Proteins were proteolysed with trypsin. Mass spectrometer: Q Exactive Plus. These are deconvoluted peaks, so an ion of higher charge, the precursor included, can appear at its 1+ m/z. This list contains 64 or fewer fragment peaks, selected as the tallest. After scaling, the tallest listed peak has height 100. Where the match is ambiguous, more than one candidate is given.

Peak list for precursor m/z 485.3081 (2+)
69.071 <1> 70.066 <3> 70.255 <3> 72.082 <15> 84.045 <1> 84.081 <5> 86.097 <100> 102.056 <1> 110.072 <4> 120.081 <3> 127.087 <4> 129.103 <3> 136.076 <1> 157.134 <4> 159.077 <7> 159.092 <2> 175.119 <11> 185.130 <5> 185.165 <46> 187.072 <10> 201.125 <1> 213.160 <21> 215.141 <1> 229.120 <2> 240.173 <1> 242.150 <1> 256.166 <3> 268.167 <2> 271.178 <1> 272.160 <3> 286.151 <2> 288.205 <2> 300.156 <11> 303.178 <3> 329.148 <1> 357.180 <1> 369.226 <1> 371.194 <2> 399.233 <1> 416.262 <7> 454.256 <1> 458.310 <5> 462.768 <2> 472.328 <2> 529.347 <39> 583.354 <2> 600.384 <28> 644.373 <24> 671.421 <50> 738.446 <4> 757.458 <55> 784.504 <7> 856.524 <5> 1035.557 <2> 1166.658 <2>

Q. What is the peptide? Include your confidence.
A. LVLDAGIIR
Confidence in the match: 99%

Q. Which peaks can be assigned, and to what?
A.
m/z 72.082: V immonium
m/z 86.097: L/I immonium
m/z 159.077: DA-CO internal
m/z 175.119: y1+
m/z 185.165: a2+
m/z 187.072: DA internal
m/z 201.125: LD-CO internal
m/z 213.160: b2+
m/z 229.120: LD internal
m/z 242.150: AGI internal
m/z 271.178: y2-NH3+
m/z 288.205: y2+
m/z 300.156: LDA internal
m/z 357.180: LDAG internal
m/z 458.310: y4+
m/z 529.347: y5+
m/z 644.373: y6+
m/z 757.458: y7+
m/z 856.524: y8+

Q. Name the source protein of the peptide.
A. DNA-3-methyladenine glycosylase I (EGK68_19120, A0A427KHK7), residues 79 to 87 (shared; other genes: 1).

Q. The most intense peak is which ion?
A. Ion L/I immonium is the peak at m/z 86.097: the immonium ion of leucine or isoleucine.

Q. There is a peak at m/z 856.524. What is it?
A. That's y8+ at m/z 856.524, in other words the last 8 residues (VLDAGIIR), charge 1+.